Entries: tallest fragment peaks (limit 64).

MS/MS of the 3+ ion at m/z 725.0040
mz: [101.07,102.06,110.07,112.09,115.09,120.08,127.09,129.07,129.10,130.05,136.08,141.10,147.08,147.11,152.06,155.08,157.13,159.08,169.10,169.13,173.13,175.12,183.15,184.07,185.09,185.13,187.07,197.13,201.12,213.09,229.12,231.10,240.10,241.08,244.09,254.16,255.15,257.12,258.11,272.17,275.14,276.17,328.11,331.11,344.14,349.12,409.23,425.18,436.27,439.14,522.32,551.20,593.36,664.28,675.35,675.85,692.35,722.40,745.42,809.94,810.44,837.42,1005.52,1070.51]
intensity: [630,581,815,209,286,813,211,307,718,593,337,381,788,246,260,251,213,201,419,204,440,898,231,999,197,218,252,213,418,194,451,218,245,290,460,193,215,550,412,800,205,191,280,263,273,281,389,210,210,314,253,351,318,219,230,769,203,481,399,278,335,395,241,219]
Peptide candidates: {"[Gln->pyro-Glu]-QDTEETVRKS[Phospho]VDEALHPR": 0.95, "[Gln->pyro-Glu]-QDTEET[Phospho]VRKSVDEALHPR": 0.05}
Positional isomers that this scan does not fully resolve.
Modified residues: cyclisation to pyroglutamate on the N-terminus and phosphorylation on S10
Molecular formula: C87H142N27O36P
Monoisotopic mass: 2171.9848 Da
Precursor error: +2.5 ppm
Bond coverage: 9 of 17
Protein: SH3 domain-containing protein (NCU07012, Q7S8D4)
Residues: 350-367
Protein's organism: Neurospora crassa
Assignments for the leading candidate: 175.12 y1 +R; 272.17 y2 +P; 409.23 y3 +H; 522.32 y4 +L; 593.36 y5 +A; 722.40 y6 +E; 837.42 y7 +D; 328.11 b3 +[Gln->pyro-Glu]-QDT; 1070.51 b9; 254.16 y2-H2O; 255.15 y2-NH3; 1005.52 y9-H3PO4; 745.42 y13-H3PO4++; 809.94 y14-H3PO4++; 439.14 b4-H2O; 692.35 precursor-H3PO4+++; 344.14 int(VDE); 101.07 immonium Q; 102.06 immonium E; 110.07 immonium H; 112.09 immonium R-NH3; 810.44 y14-H3PO4++ isotope

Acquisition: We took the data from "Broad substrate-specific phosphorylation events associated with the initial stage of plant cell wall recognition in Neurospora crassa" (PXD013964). Source species: Neurospora crassa. The sample: strain: FGSC 2489; genotype: wild type; medium: Vogel's salts, pre-grown on 2% sucrose; treatment: D-galacturonic acid + L-rhamnose; dose: 1 mM each; time: 2 minute; extract: IMAC phosphopeptide enrichment. Proteolysis was carried out with trypsin. These spectra were measured on Q Exactive.